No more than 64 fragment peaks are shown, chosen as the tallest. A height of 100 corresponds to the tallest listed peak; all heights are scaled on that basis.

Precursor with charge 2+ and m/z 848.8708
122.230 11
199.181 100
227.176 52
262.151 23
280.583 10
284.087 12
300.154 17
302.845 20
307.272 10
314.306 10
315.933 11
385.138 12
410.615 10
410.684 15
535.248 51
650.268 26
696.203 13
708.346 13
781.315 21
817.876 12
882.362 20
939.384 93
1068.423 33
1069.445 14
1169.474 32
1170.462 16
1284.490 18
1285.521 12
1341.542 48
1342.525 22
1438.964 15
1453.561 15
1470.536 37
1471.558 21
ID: LLEGDTEGTMDGSESR
Confidence in the match: 0.99
Alternatives: nothing close
Modified residues: none | Calculated monoisotopic mass: 1695.7258 Da | Matched intensity: 57% | Bond coverage: 10 of 15 | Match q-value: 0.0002 | Protein match: Keratin, type I cytoskeletal 23 (Krt23, Q99PS0) | Protein positions: 374-389 | Observed mass: 1695.727 Da
Peak assignments:
a2: 199.18
y9: 939.38
b2: 227.18
y5: 535.25
y10: 1068.42
y11: 1169.47
y6: 650.27
y2: 262.15
y7: 781.32
y8: 882.36
y12: 1284.49
internal LEG: 300.15

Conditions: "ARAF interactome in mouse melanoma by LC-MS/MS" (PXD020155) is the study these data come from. organism=Mus musculus. NP40 lysis; anti-ARAF immunoprecipitation with protein-A magnetic beads; on-bead trypsin/LysC digestion; C18 StageTip desalting; nanoLC on a 50 cm C18 column; Q Exactive HF-X, data-dependent top-20 HCD, label-free. Recorded for this sample: strain: NRAS-mutated mouse melanoma cells; material: cultured melanoma cells; medium: HAM F-12 with 10% fetal bovine serum; extract: anti-ARAF immunoprecipitation, on-bead tryptic digest. Proteins were digested with trypsin. Which instrument and fragmentation? Q Exactive HF-X and HCD.